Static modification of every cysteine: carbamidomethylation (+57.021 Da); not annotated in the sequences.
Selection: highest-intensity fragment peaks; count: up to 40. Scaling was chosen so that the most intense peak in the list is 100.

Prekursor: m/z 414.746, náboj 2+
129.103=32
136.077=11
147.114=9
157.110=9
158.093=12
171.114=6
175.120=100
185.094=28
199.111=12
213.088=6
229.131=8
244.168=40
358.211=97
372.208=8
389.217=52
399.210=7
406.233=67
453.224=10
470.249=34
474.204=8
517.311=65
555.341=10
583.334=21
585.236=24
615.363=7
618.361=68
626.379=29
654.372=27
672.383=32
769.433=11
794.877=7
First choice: RGANALAR
P(correct): 99%
Modified residues: none
Elemental formula: C33H61N15O10
Calculated mass: 827.4726 Da
Explained intensity: 44%
Residues the ladder does not order: A3-N4
Ion assignments: 175.12 (y1); 615.36 (y6); 672.38 (y7); 399.21 (b4); 470.25 (b5); 583.33 (b6); 654.37 (b7); 157.11 (y1-H2O); 158.09 (y1-NH3); 229.13 (y2-NH3); 453.22 (b5-NH3); 555.34 (a6); 626.38 (a7); 406.23 (prec-NH3 2+)

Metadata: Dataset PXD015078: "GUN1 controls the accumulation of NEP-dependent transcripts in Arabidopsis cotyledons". The origin of the sample is Arabidopsis thaliana. Conditions of this sample: strain: Col-0; genotype: wild type; material: seedlings (cotyledons); treatment: lincomycin; time: 6 days after sowing; extract: soluble protein fraction. Digestion protease: trypsin. Spectra were acquired on Q Exactive.